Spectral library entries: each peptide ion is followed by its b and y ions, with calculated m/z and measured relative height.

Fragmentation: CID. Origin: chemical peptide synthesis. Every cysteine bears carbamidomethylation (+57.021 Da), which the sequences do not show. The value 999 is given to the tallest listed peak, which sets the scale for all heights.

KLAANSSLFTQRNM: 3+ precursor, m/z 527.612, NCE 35
150.06	10	y1
242.19	20	b2
249.66	20	b5++
264.10	40	y2
274.63	20	y4++
313.22	20	b3
325.16	180	y5++
336.69	40	b7++
384.26	200	b4
393.23	110	b8++
398.69	370	y6++
420.20	140	y3
455.23	70	y7++
466.76	320	b9++
498.30	20	b5
517.29	90	b10++
542.27	20	y9++
548.26	230	y4
581.32	70	b11++
585.34	30	b6
599.29	10	y10++
634.81	20	y11++
649.31	380	y5
659.37	350	b12++
670.32	30	y12++
672.37	200	b7
716.39	999	b13++
726.87	50	y13++
785.45	330	b8
796.38	210	y6
909.46	20	y7
932.52	80	b9
1033.57	10	b10

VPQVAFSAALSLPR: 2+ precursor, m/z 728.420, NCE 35
272.17	210	y2
325.19	270	b3
385.26	250	y3
424.26	170	b4
472.29	400	y4
481.28	10	y9++
495.29	220	b5
516.80	30	y10++
585.37	320	y5
630.36	70	y12++
642.36	190	b6
656.41	390	y6
678.89	539	y13++
800.43	110	b8
814.48	679	y8
871.47	120	b9
961.55	899	y9
984.55	180	b10
1032.58	999	y10
1071.58	80	b11
1131.65	400	y11
1184.67	70	b12
1259.71	170	y12
1281.72	20	b13

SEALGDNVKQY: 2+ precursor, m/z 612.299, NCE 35
182.08	100	y1
217.08	260	b2
288.12	500	b3
310.14	350	y2
383.69	50	y6++
401.20	270	b4
438.23	619	y3
458.22	80	b5
468.74	30	y8++
504.26	320	y9++
521.76	749	b10++
537.30	110	y4
573.25	130	b6
651.35	170	y5
687.29	50	b7
766.37	160	y6
786.36	669	b8
823.39	999	y7
914.46	749	b9
936.48	290	y8
1007.52	290	y9
1042.52	679	b10

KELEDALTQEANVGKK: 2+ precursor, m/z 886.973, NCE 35
258.14	30	b2
275.21	10	y2
332.23	160	y3
371.23	60	b3
431.30	100	y4
437.24	20	y8++
500.27	100	b4
514.77	20	b9++
544.31	30	y10++
545.34	150	y5
579.29	70	b10++
614.81	10	b11++
615.30	500	b5
616.38	450	y6
637.34	40	y12++
671.83	40	b12++
686.34	150	b6
701.86	50	y13++
721.36	90	b13++
745.42	330	y7
749.87	50	b14++
758.40	460	y14++
799.42	519	b7
813.92	360	b15++
822.93	969	y15++
873.48	250	y8
900.47	150	b8
974.53	999	y9
1028.53	180	b9
1087.61	470	y10
1157.57	250	b10
1158.65	959	y11
1228.61	150	b11
1273.67	420	y12
1342.65	140	b12
1402.72	180	y13
1441.72	360	b13
1498.74	140	b14
1515.80	130	y14
1626.83	70	b15
1644.84	40	y15

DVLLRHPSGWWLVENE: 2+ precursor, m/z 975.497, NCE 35
328.19	38	b3
391.15	38	y3
441.27	38	b4
459.76	38	b8++
488.27	38	b9++
490.21	38	y4
581.31	115	b10++
597.37	423	b5
603.30	96	y5
674.35	365	b11++
677.31	58	y11++
730.89	864	b12++
734.43	557	b6
755.37	96	y12++
780.43	999	b13++
789.38	250	y6
811.91	154	y13++
831.48	96	b7
844.95	577	b14++
868.45	230	y14++
901.97	941	b15++
917.98	461	y15++
918.52	403	b8
1032.48	58	y8
1119.51	77	y9
1161.62	461	b10
1216.56	384	y10
1347.70	327	b11
1353.62	154	y11
1460.78	230	b12
1509.72	77	y12
1559.85	192	b13
1622.81	19	y13
1688.89	38	b14

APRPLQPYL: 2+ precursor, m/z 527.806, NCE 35
295.17	30	y2
325.20	40	b3
332.20	30	b6++
380.73	130	b7++
392.22	799	y3
462.26	709	b8++
492.29	10	y8++
520.28	30	y4
535.34	40	b5
663.39	999	b6
730.41	50	y6
923.51	30	b8

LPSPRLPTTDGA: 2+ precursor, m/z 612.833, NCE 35
211.14	50	b2
262.10	40	y3
298.18	60	b3
363.15	40	y4
381.24	30	b7++
395.23	40	b4
415.72	20	y8++
431.76	30	b8++
464.20	100	y5
482.28	40	b9++
507.76	220	y10++
539.80	839	b10++
551.33	110	b5
556.29	999	y11++
561.25	280	y6
568.31	360	b11++
664.41	250	b6
674.34	100	y7
761.47	70	b7
830.44	30	y8
862.51	140	b8
927.49	300	y9
963.56	130	b9
1014.52	310	y10
1078.59	50	b10
1111.57	40	y11

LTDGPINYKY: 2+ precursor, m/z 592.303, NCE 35
182.08	70	y1
215.14	200	b2
310.18	250	y2
330.17	70	b3
387.19	80	b4
399.21	50	y6++
427.72	30	y7++
473.24	260	y3
484.24	50	b5
485.24	130	y8++
501.77	120	b9++
535.76	100	y9++
597.32	50	b6
700.37	20	y5
711.37	130	b7
797.42	290	y6
854.44	360	y7
874.43	220	b8
969.47	999	y8
1002.53	190	b9
1070.52	140	y9

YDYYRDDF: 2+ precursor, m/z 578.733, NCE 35
166.09	40	y1
279.10	410	b2
281.11	30	y2
396.14	50	y3
439.69	130	y6++
442.16	150	b3
496.19	270	b7++
552.24	240	y4
605.22	30	b4
715.30	460	y5
761.33	60	b5
876.35	40	b6
878.37	999	y6
991.38	210	b7
993.39	150	y7

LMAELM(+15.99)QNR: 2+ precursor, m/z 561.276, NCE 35
175.12	72	y1
245.13	203	b2
289.16	101	y2
316.17	87	b3
339.17	43	y5++
403.69	14	y6++
417.22	145	y3
439.21	362	y7++
445.21	159	b4
504.73	217	y8++
564.26	29	y4
677.34	290	y5
705.33	116	b6
806.38	290	y6
833.39	72	b7
877.42	999	y7
947.43	87	b8
1008.46	58	y8

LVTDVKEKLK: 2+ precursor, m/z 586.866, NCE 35
213.16	110	b2
260.20	60	y2
314.21	40	b3
372.75	130	y6++
388.29	80	y3
429.23	130	b4
430.27	50	y7++
457.27	20	b8++
480.79	999	y8++
513.81	60	b9++
517.33	140	y4
528.30	80	b5
530.32	280	y9++
645.43	220	y5
656.40	20	b6
744.50	270	y6
785.44	140	b7
859.52	180	y7
913.54	120	b8
960.57	659	y8
1026.62	300	b9
1059.64	10	y9

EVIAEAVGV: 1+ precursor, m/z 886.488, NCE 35
342.20	10	b3
413.24	20	b4
474.26	20	y5
542.28	40	b5
545.29	50	y6
613.32	350	b6
658.38	20	y7
712.39	999	b7
769.41	390	b8

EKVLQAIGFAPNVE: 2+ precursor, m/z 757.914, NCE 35
247.13	20	y2
258.14	20	b2
357.21	30	b3
361.17	20	y3
458.22	999	y4
470.30	80	b4
529.26	929	y5
577.83	10	b11++
598.36	90	b5
634.85	100	b12++
669.39	120	b6
676.33	120	y6
684.39	450	b13++
693.39	30	y13++
733.35	929	y7
782.48	709	b7
839.50	110	b8
846.44	170	y8
917.47	250	y9
986.57	959	b9
1045.53	120	y10
1057.60	939	b10
1154.66	20	b11
1158.62	50	y11
1257.68	40	y12
1268.70	50	b12